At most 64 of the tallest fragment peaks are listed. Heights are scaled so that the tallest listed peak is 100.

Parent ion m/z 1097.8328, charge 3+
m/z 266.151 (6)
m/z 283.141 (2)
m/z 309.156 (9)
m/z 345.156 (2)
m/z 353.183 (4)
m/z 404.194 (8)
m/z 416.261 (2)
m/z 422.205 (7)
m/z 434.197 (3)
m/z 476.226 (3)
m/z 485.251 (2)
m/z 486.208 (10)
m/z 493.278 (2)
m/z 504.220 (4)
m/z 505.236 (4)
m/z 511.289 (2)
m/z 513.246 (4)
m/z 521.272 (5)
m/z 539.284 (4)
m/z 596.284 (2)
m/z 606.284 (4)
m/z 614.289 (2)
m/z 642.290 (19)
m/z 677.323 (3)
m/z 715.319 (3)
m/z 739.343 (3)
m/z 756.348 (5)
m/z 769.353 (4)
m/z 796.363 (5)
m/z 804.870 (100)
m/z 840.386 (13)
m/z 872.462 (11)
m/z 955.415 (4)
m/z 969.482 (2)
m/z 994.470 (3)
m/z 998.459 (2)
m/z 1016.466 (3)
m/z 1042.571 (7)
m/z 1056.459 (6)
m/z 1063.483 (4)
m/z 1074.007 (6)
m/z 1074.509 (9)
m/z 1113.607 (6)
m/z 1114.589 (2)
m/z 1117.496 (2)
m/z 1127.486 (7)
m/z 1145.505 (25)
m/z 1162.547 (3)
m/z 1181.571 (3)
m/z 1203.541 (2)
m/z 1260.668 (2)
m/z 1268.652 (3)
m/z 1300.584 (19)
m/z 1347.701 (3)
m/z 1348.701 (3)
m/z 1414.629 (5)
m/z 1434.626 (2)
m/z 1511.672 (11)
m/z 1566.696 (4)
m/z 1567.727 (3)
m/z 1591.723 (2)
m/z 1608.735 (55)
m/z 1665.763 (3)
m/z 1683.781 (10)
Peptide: GGFGGGAPGGPGFEPPASSVPPNPFTDYATAGSDR
Confidence in the match: high, 90%
Lower-ranked matches: n/a
Calculated monoisotopic mass: 3290.4905 Da
Cleavages seen: 16 of 34
From protein: RRM domain-containing protein (FUG_LOCUS350155, A0A4E9DLV3)
Residues: 215-249
Measured neutral mass: 3290.477 Da
Marked peaks: 266.151 -> int PPA; 283.141 -> int GGAP; 309.156 -> int PPN; 353.183 -> int PPAS; 434.197 -> y4; 476.226 -> a7; 486.208 -> b7-H2O; 504.220 -> b7; 505.236 -> y5; 513.246 -> int PGGPGF; 539.284 -> int PPASSV; 606.284 -> y6; 677.323 -> y7; 715.319 -> b10; 756.348 -> y14(2+); 796.363 -> y15-NH3(2+); 804.870 -> y15(2+); 840.386 -> y8; 955.415 -> y9; 998.459 -> b13-H2O; 1016.466 -> b13; 1056.459 -> y10; 1074.007 -> y21(2+); 1074.509 -> y21(2+) isotope; 1127.486 -> b14-H2O; 1145.505 -> b14; 1203.541 -> y11; 1300.584 -> y12; 1414.629 -> y13; 1511.672 -> y14; 1566.696 -> b19-H2O; 1608.735 -> y15; 1665.763 -> b20-H2O; 1683.781 -> b20

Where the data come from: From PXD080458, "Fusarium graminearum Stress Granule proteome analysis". Derived from Fusarium graminearum. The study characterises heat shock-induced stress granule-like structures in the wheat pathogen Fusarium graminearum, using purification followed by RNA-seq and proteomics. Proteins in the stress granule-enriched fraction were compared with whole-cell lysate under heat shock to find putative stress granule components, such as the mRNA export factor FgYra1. Experimental condition: extract: stress granule-enriched fraction. Digestion enzyme: trypsin. MS instrument: Q Exactive.